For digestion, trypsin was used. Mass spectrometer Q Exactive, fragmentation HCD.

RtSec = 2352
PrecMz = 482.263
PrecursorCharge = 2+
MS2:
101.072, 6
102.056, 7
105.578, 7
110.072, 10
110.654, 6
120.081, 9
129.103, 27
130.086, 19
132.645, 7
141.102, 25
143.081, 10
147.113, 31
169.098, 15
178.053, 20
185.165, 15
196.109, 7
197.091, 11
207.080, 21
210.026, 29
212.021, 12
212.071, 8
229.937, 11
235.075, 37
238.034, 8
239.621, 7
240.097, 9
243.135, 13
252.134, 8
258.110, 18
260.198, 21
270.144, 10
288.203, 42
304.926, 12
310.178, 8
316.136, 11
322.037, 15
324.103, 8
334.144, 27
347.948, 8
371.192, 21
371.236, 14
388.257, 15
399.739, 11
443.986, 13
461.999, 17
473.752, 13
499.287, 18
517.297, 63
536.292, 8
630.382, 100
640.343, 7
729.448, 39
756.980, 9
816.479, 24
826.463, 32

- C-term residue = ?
  It is lysine (K).

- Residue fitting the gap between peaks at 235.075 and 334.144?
  With a residue mass of 99.068, valine (V) matches the gap of 99.069.

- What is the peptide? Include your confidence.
  M[Oxidation]SVLEQLK 0.99

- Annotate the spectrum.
  Imm-Q 101.072 | Imm-E 102.056 | y1-H2O 129.103 | y1-NH3 130.086 | y1 147.113 | a2 207.080 | b2 235.075 | internal-EQ-H2O 240.097 | internal-LE 243.135 | internal-EQ 258.110 | y2 260.198 | b3-CH4SO 270.144 | b3-H2O 316.136 | b3 334.144 | internal-LEQ 371.192 | y3 388.257 | y7-H2O++ 399.739 | parent-NH3++ 473.752 | y4-H2O 499.287 | y4 517.297 | y5 630.382 | y6 729.448 | y7 816.479

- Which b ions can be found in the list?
  b2 and b3.

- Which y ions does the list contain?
  y1, y2, y3, y4, y5, y6 and y7.